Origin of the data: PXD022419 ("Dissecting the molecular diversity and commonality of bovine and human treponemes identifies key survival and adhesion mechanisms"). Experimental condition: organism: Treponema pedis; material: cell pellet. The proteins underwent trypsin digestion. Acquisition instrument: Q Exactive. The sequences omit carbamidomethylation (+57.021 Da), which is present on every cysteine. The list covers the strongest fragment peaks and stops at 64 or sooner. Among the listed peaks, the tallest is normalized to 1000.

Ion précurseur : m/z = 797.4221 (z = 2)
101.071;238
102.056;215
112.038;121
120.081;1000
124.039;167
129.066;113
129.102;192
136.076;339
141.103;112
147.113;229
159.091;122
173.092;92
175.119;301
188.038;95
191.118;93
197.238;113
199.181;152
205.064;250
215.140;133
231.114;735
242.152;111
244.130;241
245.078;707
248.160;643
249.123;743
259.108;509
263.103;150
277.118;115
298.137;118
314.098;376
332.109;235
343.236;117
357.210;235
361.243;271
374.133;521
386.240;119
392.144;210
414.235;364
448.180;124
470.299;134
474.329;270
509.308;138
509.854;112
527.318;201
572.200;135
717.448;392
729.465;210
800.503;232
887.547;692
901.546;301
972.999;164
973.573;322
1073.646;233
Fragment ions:
147.113,y1 +K
248.160,y2 +T
361.243,y3 +L
474.329,y4 +I
717.448,y7 +SGV
887.547,y9 +GL
1073.646,y11 +SV
277.118,b2 +EF
392.144,b3 +D
129.102,y1-H2O
343.236,y3-H2O
259.108,b2-H2O
374.133,b3-H2O
102.056,a1
249.123,a2
215.140,internal LT
244.130,internal SVG
245.078,internal DE
263.103,internal FD
314.098,internal DES-H2O
332.109,internal DES
357.210,internal SVGL
120.081,immonium F
Possible peptides:
1) EFDESVGLSGVILTK - very high, 99%
Molecular formula: C71H116N16O25
Calculated monoisotopic mass: 1592.8298 Da
Error: -0.1 ppm
Share of listed intensity explained: 59%
Cleavages seen: 9 of 14
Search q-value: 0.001